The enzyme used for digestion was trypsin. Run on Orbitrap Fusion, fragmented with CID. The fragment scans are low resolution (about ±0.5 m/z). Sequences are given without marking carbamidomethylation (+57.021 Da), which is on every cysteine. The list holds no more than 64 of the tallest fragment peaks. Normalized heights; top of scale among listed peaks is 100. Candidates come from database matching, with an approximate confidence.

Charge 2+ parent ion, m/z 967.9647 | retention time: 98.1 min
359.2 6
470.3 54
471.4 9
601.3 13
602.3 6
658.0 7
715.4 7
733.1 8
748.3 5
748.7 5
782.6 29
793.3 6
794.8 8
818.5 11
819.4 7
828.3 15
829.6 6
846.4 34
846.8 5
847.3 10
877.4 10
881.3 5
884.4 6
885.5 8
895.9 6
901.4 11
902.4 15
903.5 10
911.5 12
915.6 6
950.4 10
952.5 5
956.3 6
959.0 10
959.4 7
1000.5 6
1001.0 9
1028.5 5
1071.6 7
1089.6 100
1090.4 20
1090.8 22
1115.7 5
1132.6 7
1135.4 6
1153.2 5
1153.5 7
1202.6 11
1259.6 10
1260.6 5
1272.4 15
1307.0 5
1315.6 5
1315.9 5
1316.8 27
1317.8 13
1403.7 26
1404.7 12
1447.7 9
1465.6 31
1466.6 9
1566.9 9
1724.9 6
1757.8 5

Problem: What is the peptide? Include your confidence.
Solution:
1. LPSAYSGGLPDEFMPPTR | confident

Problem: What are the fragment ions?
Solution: y4 at 470.3, y6 at 748.3, y7 at 877.4, y9 at 1089.6, y10 at 1202.6, y11 at 1259.6, y13 at 1403.7, y14 at 1566.9, y16 at 1724.9, y17++ at 911.5, b9 at 846.4, b14 at 1465.6, y9-H2O at 1071.6, b8-H2O at 715.4, b14-H2O at 1447.7, b6-H2O or y5 at 601.3, y12 or b13-H2O at 1316.8, parent-H2O++ at 959.0, y4 isotope at 471.4, y9 isotope at 1090.4, y11 isotope at 1260.6, y13 isotope at 1404.7, b14 isotope at 1466.6

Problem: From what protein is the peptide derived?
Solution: Magnesium transporter (AB1Y20_005826, A0AB34J231), residues 367 to 384.

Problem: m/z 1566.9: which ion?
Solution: The ion at m/z 1566.9 is y14, corresponding to the last 14 residues (YSGGLPDEFMPPTR), charge 1+.